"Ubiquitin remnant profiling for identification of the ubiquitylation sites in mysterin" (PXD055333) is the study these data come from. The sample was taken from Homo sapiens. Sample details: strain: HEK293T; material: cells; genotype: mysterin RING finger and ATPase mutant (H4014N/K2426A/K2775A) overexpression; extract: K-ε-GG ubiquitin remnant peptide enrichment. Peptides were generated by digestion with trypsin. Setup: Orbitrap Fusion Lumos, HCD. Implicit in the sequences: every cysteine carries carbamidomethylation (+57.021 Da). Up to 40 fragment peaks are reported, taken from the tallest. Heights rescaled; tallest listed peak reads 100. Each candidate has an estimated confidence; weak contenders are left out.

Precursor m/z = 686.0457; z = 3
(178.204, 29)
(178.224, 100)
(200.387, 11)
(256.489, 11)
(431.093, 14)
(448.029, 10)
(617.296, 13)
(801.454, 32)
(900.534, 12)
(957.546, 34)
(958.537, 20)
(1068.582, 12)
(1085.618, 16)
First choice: LQGSVMELLQGVDGVIK[+114.0429]R
Conf.: 60%
Neutral mass: 2055.115 Da
Labelled peaks:
* 801.45 = y6
* 900.53 = y7
* 957.55 = y8
* 1085.62 = y9
* 1068.58 = y9-NH3